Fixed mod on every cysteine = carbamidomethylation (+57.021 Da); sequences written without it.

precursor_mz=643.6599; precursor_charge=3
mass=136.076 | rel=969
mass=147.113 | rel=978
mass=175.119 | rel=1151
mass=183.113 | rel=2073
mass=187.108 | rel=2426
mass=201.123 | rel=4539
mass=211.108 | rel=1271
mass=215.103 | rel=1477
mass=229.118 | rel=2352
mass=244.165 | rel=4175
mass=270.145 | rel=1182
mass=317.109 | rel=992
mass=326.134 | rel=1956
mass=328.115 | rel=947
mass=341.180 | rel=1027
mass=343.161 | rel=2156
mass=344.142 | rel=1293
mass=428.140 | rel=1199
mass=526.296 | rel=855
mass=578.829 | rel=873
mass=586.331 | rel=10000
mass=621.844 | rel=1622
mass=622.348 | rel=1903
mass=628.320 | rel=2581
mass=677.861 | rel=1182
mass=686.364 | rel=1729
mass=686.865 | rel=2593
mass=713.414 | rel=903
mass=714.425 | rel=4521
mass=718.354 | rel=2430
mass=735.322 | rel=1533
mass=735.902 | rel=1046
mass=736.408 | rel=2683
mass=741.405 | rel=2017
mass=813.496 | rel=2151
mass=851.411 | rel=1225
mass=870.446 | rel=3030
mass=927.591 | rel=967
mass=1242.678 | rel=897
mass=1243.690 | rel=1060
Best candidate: [+27.9949]-LQALKEDGGASLAEYHAK
ID confidence: doubtful, 30%
Next best: none
Explained peaks: Y immonium (136.08), y(1) (147.11), y(2)-NH3 (201.12), b(2) (270.15), b(3) (341.18), y(6) (718.35)

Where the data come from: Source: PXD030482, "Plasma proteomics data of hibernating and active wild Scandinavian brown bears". The sample under study is from Ursus arctos arctos. Conditions of this sample: material: blood plasma (EDTA); extract: 50K MWCO filter permeate. Digestion was done with trypsin. The peptide ions were fragmented by HCD; the mass spectrometer was Q Exactive HF.